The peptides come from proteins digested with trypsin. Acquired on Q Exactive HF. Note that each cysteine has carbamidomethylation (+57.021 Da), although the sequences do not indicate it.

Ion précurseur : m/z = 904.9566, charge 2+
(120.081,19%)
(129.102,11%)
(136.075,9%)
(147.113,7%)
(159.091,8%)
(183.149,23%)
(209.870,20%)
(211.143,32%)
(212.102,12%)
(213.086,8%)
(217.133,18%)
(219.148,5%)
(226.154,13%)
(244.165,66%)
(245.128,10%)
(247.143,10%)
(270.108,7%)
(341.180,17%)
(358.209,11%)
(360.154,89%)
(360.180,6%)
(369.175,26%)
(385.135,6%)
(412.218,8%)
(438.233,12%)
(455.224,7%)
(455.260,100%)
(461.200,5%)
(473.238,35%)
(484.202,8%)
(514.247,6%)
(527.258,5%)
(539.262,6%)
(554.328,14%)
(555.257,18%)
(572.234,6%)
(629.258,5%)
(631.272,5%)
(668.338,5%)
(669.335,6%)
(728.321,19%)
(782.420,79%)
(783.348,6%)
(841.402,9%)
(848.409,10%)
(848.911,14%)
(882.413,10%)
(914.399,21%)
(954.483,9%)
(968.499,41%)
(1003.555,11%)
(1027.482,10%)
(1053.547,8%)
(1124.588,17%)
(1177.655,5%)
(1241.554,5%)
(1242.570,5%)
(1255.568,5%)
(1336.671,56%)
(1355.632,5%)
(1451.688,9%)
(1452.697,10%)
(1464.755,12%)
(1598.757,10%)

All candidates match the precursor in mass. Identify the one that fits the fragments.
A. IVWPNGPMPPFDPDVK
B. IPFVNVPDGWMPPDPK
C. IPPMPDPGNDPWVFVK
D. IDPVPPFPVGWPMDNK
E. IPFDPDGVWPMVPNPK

Answer: E (IPFDPDGVWPMVPNPK).

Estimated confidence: almost certain, 99%
Interpreted peaks: y1 = 147.113, y2 = 244.165, y4 = 455.260, y5 = 554.328, y7 = 782.420, y8 = 968.499, y10 = 1124.588, y12 = 1336.671, y14 = 1598.757, y15²⁺ = 848.409, b2 = 211.143, b3 = 358.209, b4 = 473.238, b8 = 841.402, b9 = 1027.482, b11 = 1255.568, b13 = 1451.688, y1-H2O = 129.102, y2-H2O = 226.154, y3-NH3 = 341.180, y4-NH3 = 438.233, y6-NH3 = 668.338, b4-H2O = 455.224, a2 = 183.149, int(PN) = 212.102, int(DP) = 213.086, int(PF-CO) = 217.133, int(PF) = 245.128, int(PDG) = 270.108, int(PFD) = 360.154, int(PDGV) = 369.175, int(DPDG) = 385.135, int(VWPM) = 514.247, int(PMVPN) = 539.262, int(PDGVW) = 555.257, int(PFDPD) = 572.234, int(PFDPDG) = 629.258, imm(F) = 120.081, imm(W) = 159.091, y15²⁺ isotope = 848.911, b13 isotope = 1452.697